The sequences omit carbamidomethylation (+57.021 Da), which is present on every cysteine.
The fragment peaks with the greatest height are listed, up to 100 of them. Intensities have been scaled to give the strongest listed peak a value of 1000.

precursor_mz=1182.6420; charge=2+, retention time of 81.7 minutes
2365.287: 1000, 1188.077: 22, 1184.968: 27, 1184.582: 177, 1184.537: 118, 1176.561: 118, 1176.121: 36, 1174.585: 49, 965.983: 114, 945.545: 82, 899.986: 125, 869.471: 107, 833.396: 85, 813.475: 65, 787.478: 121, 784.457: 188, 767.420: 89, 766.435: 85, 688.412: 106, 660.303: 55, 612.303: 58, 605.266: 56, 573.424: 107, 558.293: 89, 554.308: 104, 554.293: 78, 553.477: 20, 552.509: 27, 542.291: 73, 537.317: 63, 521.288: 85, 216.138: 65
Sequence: TGINALTIGSNQPYFVDVLLTK [0.60]
Ions assigned:
784.457 → b8
787.478 → y7
688.412 → y6
767.420 → b8-NH3
766.435 → b8-H2O

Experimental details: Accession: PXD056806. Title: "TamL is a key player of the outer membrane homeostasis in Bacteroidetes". Material from Flavobacterium johnsoniae was analysed. Conditions of this sample: medium: CYE medium. enzyme=trypsin. Instrument of acquisition: timsTOF Pro.